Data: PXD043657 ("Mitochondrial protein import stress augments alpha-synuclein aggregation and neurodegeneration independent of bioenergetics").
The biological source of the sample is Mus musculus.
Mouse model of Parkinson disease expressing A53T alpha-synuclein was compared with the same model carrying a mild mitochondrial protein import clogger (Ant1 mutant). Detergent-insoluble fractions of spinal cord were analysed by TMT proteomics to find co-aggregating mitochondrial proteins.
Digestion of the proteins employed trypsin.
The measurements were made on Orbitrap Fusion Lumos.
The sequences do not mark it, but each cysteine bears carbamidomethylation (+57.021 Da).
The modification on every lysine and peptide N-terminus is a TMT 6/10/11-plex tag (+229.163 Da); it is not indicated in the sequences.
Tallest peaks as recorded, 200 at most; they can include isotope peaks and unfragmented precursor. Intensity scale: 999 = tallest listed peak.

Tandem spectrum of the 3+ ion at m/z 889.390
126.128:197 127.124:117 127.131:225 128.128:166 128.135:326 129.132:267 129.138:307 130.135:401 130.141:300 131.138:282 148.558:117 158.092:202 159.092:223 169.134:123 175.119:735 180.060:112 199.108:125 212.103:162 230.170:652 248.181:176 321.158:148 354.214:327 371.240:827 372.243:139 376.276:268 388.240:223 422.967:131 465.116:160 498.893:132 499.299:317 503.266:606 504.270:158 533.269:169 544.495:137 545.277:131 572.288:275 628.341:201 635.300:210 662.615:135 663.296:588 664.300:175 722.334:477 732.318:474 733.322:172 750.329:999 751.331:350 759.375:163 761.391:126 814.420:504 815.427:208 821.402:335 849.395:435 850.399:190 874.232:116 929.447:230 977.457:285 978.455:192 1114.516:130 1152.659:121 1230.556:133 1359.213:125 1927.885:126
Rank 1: SADCSVQTDDEDNADWEQPVR
Conf.: 99%
Other contenders: nothing close
Theoretical neutral mass: 2665.1401 Da
Protein: Protein bassoon (Bsn, O88737)
Taxon: Mus musculus
Order not fixed by the main ion series: S1-A2, T8-A14, P19-V20
Peak identities: 175.119: y1, 371.240: y3, 499.299: y4, 628.341: y5, 814.420: y6, 929.447: y7, 388.240: b2, 503.266: b3, 663.296: b4, 750.329: b5, 849.395: b6, 977.457: b7, 158.092: y1-NH3, 354.214: y3-NH3, 732.318: b5-H2O, 635.300: a4, 722.334: a5, 821.402: a6, 159.092: imm. W, 230.170: intact tag, 126.128: tag reporter, 127.124: tag reporter, 127.131: tag reporter, 128.128: tag reporter, 128.135: tag reporter, 129.132: tag reporter, 129.138: tag reporter, 130.135: tag reporter, 130.141: tag reporter, 131.138: tag reporter, 372.243: y3 M+1, 504.270: b3 M+1, 664.300: b4 M+1, 733.322: b5-H2O M+1, 751.331: b5 M+1, 815.427: y6 M+1, 850.399: b6 M+1, 978.455: b7 M+1